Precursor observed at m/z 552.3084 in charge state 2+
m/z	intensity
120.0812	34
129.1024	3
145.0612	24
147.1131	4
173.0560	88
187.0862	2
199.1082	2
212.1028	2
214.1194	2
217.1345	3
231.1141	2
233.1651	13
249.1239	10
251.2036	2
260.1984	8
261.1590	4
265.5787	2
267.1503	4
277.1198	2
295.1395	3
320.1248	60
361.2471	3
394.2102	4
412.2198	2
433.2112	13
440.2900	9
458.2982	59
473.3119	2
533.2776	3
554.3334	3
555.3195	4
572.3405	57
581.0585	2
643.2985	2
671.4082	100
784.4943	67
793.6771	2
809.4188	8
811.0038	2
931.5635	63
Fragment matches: 147.1131: y1+, 260.1984: y2+, 361.2471: y3+, 458.2982: y4+, 572.3405: y5+, 671.4082: y6+, 784.4943: y7+, 931.5635: y8+, 173.0560: b1+, 320.1248: b2+, 433.2112: b3+, 129.1024: y1-H2O+, 440.2900: y4-H2O+, 554.3334: y5-H2O+, 555.3195: y5-NH3+, 145.0612: a1+, 199.1082: internal PT, 212.1028: internal NP, 214.1194: internal VN, 233.1651: internal FL-CO, 261.1590: internal FL, 412.2198: internal VNPT, 120.0812: immonium F
Best candidate: [Carbamyl]-EFLVNPTLK (60%) / [Carbamyl]-EFIVNPTLK (30%)
These differ only by I and L, which have the same mass.
Neutral mass: 1102.602 Da

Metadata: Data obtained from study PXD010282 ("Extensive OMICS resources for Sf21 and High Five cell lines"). The study covers Spodoptera frugiperda and Trichoplusia ni. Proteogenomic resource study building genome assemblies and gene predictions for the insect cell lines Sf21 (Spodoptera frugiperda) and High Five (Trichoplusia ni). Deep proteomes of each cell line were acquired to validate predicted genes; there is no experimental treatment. Sample details: strain: High Five; material: cells; extract: tryptic peptides, high pH reversed-phase prefractionated; method: MaxQuant Andromeda peak list, HCD FTMS. The proteins underwent trypsin digestion. Peaks come from MaxQuant's processed lists, in which most multiply charged fragments are given as 1+.